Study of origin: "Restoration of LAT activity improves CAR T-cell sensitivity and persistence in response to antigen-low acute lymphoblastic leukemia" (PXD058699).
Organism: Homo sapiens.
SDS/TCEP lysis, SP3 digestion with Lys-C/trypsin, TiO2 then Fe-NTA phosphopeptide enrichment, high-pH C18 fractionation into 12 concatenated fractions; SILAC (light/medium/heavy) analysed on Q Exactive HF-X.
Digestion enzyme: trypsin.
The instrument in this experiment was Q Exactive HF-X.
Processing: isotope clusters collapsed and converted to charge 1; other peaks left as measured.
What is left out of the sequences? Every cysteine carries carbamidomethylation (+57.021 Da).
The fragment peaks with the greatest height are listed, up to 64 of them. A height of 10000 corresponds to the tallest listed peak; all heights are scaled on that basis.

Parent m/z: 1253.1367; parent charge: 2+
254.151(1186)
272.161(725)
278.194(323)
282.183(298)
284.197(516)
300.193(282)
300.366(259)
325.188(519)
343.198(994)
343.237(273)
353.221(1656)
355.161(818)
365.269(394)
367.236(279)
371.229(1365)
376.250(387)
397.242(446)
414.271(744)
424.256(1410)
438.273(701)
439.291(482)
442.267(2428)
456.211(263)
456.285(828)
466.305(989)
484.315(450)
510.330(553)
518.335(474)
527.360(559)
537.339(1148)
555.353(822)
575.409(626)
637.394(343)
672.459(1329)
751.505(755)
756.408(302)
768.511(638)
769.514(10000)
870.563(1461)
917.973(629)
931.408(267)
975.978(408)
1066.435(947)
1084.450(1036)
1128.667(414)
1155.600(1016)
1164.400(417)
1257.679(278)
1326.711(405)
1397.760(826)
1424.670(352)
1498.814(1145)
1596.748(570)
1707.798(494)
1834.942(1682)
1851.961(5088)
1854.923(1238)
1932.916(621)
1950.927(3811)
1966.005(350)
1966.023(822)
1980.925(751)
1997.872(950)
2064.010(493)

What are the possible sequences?
ASLVALPEQTAS(+79.97)EEETPPPLLTK(+4.03) (probable, 95%)

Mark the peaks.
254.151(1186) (b3-H2O)
272.161(725) (b3)
278.194(323) (?)
282.183(298) (int. ALP)
284.197(516) (int. LVA)
300.193(282) (int. SLV)
300.366(259) (?)
325.188(519) (?)
343.198(994) (?)
343.237(273) (a4)
353.221(1656) (b4-H2O)
355.161(818) (int. PEQ)
365.269(394) (y3)
367.236(279) (?)
371.229(1365) (b4)
376.250(387) (?)
397.242(446) (?)
414.271(744) (a5)
424.256(1410) (b5-H2O)
438.273(701) (?)
439.291(482) (?)
442.267(2428) (b5)
456.211(263) (int. PEQT)
456.285(828) (?)
466.305(989) (?)
484.315(450) (?)
510.330(553) (?)
518.335(474) (int. PPPLL)
527.360(559) (?)
537.339(1148) (b6-H2O)
555.353(822) (b6)
575.409(626) (y5)
637.394(343) (?)
672.459(1329) (y6)
751.505(755) (y7-H2O)
756.408(302) (?)
768.511(638) (?)
769.514(10000) (y7)
870.563(1461) (y8)
917.973(629) (?)
931.408(267) (?)
975.978(408) (y17++)
1066.435(947) (?)
1084.450(1036) (?)
1128.667(414) (?)
1155.600(1016) (?)
1164.400(417) (?)
1257.679(278) (y11)
1326.711(405) (y12-H3PO4)
1397.760(826) (y13-H3PO4)
1424.670(352) (y12)
1498.814(1145) (y14-H3PO4)
1596.748(570) (y14)
1707.798(494) (y15-NH3)
1834.942(1682) (?)
1851.961(5088) (?)
1854.923(1238) (?)
1932.916(621) (y17-H2O)
1950.927(3811) (y17)
1966.005(350) (?)
1966.023(822) (y18-H3PO4)
1980.925(751) (?)
1997.872(950) (?)
2064.010(493) (y18)

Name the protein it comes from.
Apoptotic chromatin condensation inducer in the nucleus (ACIN1, Q9UKV3), residues 399 to 421.

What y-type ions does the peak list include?
y3, y5, y6, y7, y8, y11, y12, y14, y17 and y18.

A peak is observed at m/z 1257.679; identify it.
m/z 1257.679 corresponds to y11, i.e. the last 11 residues (EEETPPPLLTK), charge 1+.